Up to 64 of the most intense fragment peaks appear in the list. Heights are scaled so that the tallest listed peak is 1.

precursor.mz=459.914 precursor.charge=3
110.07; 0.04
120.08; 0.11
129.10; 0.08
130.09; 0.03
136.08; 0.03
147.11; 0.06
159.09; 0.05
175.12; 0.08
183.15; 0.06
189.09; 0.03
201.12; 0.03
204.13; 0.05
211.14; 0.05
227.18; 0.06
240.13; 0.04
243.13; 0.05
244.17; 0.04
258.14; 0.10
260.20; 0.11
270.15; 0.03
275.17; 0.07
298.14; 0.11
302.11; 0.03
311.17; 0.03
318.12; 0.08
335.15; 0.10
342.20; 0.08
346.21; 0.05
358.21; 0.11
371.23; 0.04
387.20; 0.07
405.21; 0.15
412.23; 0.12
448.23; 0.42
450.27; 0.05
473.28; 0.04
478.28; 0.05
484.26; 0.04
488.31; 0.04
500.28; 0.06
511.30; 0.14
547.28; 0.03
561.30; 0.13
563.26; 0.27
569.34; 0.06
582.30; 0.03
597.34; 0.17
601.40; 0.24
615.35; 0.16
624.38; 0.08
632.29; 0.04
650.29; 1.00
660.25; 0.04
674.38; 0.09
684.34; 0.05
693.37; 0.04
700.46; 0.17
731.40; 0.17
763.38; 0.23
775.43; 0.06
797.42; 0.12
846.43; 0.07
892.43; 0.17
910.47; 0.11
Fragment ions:
- 175.12: y1 +R
- 335.15: y2 +C(cam)
- 448.23: y3 +I
- 563.26: y4 +D
- 650.29: y5 +S
- 763.38: y6 +L
- 258.14: b2 +EK
- 615.35: b5 +PIF
- 318.12: y2-NH3
- 632.29: y5-H2O
- 892.43: y7-H2O
- 240.13: b2-H2O
- 450.27: b4-H2O
- 597.34: b5-H2O
- 183.15: int PI-CO
- 201.12: int LS
- 211.14: int PI
- 358.21: int PIF
- 120.08: imm F
Possible peptides:
1. EKPIFLSDIC(cam)R: 99%
PTMs: carbamidomethylation on C10 | Chemical formula: C61H100N16O18S | Monoisotopic mass: 1376.7122 Da | Share of listed intensity explained: 50% | Cleavages seen: 7 of 10 | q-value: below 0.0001 | Residues whose order the peaks leave open: E1-K2, P3-F5

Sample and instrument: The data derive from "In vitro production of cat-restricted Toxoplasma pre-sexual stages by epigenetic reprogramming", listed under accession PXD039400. The study covers Homo sapiens and Toxoplasma gondii RH. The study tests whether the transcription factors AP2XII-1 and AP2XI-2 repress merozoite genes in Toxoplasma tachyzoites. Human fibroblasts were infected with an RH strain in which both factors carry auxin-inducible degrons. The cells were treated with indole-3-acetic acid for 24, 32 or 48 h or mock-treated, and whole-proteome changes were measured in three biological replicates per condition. Recorded for this sample: strain: RH AP2XII-1 mAID / AP2XI-2 mAID; material: infected human foreskin fibroblast cells; genotype: AP2XII-1 and AP2XI-2 conditional double knockdown (auxin-inducible degron); treatment: indole-3-acetic acid (AP2 depletion); time: 48 h; medium: DMEM with 10% fetal bovine serum. Protein cleavage by trypsin. Spectrometer: Q Exactive HF.